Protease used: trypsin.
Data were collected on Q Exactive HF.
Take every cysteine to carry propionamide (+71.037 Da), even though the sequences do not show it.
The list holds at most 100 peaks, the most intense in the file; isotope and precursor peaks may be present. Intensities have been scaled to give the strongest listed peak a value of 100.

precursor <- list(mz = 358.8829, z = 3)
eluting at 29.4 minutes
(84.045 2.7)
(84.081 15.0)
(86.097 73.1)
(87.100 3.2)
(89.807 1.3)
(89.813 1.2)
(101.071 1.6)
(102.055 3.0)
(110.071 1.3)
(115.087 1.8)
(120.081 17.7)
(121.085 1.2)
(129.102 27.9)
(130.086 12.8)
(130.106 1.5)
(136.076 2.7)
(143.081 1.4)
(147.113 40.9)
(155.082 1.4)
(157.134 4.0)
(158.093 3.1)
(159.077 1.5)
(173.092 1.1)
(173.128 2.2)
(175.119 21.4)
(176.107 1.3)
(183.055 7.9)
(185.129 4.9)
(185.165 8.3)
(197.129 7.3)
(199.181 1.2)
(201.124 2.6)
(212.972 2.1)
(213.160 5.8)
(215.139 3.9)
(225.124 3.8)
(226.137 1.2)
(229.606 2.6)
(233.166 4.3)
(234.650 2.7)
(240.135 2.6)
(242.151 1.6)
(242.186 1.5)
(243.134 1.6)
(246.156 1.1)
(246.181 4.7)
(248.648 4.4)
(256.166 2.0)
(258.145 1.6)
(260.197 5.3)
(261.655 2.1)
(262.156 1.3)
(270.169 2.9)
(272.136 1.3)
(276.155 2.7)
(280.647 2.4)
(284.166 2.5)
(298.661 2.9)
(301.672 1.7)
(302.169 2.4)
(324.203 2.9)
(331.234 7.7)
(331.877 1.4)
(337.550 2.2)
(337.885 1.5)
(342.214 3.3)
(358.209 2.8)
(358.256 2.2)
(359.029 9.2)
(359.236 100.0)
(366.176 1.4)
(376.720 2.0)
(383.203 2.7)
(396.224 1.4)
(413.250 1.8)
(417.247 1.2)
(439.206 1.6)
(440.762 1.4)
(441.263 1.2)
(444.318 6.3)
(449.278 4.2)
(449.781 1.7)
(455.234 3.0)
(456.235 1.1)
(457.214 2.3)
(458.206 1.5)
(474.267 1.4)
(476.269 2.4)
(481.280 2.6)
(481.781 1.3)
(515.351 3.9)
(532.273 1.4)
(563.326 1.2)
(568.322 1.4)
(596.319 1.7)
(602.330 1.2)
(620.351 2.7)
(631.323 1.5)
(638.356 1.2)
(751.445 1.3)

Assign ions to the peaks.
147.113 -> y1+ +K | 260.197 -> y2+ +I | 331.234 -> y3+ +A | 444.318 -> y4+ +L | 515.351 -> y5+ +A | 481.280 -> y9++ | 242.186 -> b2+ +IK | 413.250 -> b4+ +GN | 280.647 -> b5++ +M[Oxidation] | 631.323 -> b6+ +A | 129.102 -> y1-H2O+ | 130.086 -> y1-NH3+ | 449.278 -> y9-CH4SO++ | 396.224 -> b4-NH3+ | 272.136 -> b5-NH3++ | 751.445 -> b8-CH4SO+ | 337.550 -> parent-CH4SO+++ | 256.166 -> internal ALA | 84.081 -> immonium K-NH3 | 86.097 -> immonium L/I | 87.100 -> immonium L/I M+1 | 130.106 -> y1-H2O+ M+1 | 337.885 -> parent-CH4SO+++ M+1 | 449.781 -> y9-CH4SO++ M+1 | 481.781 -> y9++ M+1

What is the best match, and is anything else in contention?
IKGNM[Oxidation]ALAIK
Confidence: very high, 99%